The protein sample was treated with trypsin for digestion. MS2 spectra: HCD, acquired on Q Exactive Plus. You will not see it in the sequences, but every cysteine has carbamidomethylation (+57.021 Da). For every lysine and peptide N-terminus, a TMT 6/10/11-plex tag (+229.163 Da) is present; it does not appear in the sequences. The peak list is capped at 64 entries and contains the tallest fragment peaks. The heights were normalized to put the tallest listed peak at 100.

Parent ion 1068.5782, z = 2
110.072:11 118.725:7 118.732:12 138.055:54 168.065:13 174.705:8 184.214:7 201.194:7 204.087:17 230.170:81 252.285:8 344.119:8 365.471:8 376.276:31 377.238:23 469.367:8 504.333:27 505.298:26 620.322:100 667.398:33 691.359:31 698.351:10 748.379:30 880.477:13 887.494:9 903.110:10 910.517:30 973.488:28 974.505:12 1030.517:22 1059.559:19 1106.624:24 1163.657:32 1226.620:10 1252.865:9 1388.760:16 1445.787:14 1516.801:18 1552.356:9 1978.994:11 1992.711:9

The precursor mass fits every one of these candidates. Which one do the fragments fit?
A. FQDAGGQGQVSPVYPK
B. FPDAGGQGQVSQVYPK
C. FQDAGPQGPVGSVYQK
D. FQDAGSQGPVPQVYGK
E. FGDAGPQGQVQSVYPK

C, i.e. FQDAGPQGPVGSVYQK. Matches (b and y ions) = 9 for A, 3 for B, 17 for C, 9 for D and 4 for E.

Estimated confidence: 99%
Fragment matches: 376.276 -> y1 | 504.333 -> y2 | 667.398 -> y3 | 910.517 -> y6 | 1106.624 -> y8 | 1163.657 -> y9 | 1388.760 -> y11 | 1445.787 -> y12 | 880.477 -> y15(2+) | 377.238 -> b1 | 505.298 -> b2 | 620.322 -> b3 | 691.359 -> b4 | 748.379 -> b5 | 973.488 -> b7 | 1030.517 -> b8 | 1226.620 -> b10 | 1059.559 -> prec-18(2+) | 230.170 -> tag ion